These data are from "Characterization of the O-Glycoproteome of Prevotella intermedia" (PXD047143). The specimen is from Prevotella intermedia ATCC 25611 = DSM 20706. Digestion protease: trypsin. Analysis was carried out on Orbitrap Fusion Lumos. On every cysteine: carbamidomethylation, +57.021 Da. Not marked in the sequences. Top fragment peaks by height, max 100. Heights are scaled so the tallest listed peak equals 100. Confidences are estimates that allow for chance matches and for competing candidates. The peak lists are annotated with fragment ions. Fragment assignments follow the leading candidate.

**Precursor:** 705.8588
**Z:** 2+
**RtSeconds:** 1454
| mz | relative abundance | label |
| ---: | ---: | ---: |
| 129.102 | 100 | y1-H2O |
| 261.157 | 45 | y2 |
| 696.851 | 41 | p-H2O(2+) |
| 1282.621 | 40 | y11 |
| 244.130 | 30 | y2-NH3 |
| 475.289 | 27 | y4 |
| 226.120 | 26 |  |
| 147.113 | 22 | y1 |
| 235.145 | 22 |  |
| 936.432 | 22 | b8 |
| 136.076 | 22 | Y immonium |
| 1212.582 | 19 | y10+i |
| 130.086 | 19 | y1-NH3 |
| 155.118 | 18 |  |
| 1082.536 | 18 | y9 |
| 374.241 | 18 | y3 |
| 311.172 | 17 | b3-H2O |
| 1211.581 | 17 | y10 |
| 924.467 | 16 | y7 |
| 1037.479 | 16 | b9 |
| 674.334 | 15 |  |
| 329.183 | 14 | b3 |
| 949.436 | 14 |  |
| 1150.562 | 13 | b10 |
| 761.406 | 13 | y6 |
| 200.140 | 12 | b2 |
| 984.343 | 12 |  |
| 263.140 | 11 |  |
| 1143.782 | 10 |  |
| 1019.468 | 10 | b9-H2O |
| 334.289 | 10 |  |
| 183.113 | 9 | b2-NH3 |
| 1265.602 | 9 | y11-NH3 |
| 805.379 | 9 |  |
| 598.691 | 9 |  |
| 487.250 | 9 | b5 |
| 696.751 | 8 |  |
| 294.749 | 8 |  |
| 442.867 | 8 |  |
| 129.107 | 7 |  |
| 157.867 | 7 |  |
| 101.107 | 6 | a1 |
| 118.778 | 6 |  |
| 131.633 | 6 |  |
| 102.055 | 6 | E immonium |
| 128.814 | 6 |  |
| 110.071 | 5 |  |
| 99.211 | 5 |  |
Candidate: KAEGTYE[Methyl]E[Methyl]TLNK (probable)
PTMs: methylation on E7 and methylation on E8; Elemental formula: C61H99N15O23; Calculated mass: 1409.7038 Da; Explained intensity: 73%; Neutral mass: 1409.703 Da; Order not shown by the fragments: G4-T5